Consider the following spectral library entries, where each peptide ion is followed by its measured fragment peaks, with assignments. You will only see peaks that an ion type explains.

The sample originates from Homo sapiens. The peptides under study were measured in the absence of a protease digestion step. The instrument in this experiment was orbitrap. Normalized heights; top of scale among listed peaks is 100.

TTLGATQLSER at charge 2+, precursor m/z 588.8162
84.045 <2> <immonium E-H2O>
86.097 <27> <immonium L/I>
101.072 <2> <immonium Q>
171.113 <5> <internal-LG>
173.129 <2> <internal-LS-CO>
175.107 <18> <a2>
185.093 <20> <b2-H2O>
187.145 <6> <internal-TL-CO>
197.129 <2> <internal-TL-H2O>
201.124 <3> <internal-LS>
203.103 <22> <b2>
215.139 <2> <internal-TL>
242.150 <2> <internal-QL>
272.161 <2> <internal-TLG>
298.177 <10> <b3-H2O>
325.186 <1> <internal-TQL-H2O>
343.197 <2> <internal-TQL>
391.195 <11> <y3>
426.235 <1> <b5-H2O>
504.279 <12> <y4>
580.298 <2> <prec-NH3++>
632.336 <12> <y5>
733.385 <30> <y6>
804.422 <19> <y7>
844.426 <3> <y8-NH3>
861.442 <100> <y8>
956.512 <5> <y9-H2O>
974.530 <54> <y9>
1176.619 <13> <prec>
ID confidence: firm

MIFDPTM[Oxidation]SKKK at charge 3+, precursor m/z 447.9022
104.053 <24> <immonium M>
120.081 <20> <immonium F>
129.102 <23> <y1-H2O>
130.087 <7> <y1-NH3>
147.113 <12> <y1>
171.113 <2> <internal-PT-CO>
199.107 <3> <internal-PT>
217.137 <75> <a2>
235.108 <10> <internal-FD-CO>
245.132 <11> <b2>
263.103 <9> <internal-FD>
275.207 <2> <y2>
376.184 <3> <internal-IFD>
466.744 <2> <y8-H2O++>
490.331 <3> <y4>
561.266 <3> <internal-PTM[Oxidation]SK>
619.356 <5> <y5-H2O>
637.372 <6> <y5>
689.363 <4> <internal-PTM[Oxidation]SKK>
720.404 <5> <y6-H2O>
738.420 <5> <y6>
771.473 <36> <y7-CH4SO>
817.462 <22> <y7-H2O>
835.471 <100> <y7>
950.494 <17> <y8>
1079.554 <2> <y9-H2O>
1097.568 <22> <y9>
1210.647 <6> <y10>
ID confidence: firm

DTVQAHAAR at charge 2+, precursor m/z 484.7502
72.082 <6> <immonium V>
110.072 <2> <immonium H>
112.087 <1> <immonium R-NH3>
175.120 <5> <y1>
189.087 <3> <a2>
199.072 <2> <b2-H2O>
217.082 <2> <b2>
298.141 <1> <b3-H2O>
317.195 <1> <y3>
318.667 <1> <y6-NH3++>
376.714 <1> <y7++>
454.252 <2> <y4>
475.743 <3> <prec-H2O++>
476.237 <7> <prec-NH3++>
525.290 <5> <y5>
636.324 <1> <y6-NH3>
653.349 <6> <y6>
752.427 <1> <y7>
766.385 <9> <a8>
794.385 <1> <b8>
968.495 <100> <prec>
ID confidence: firm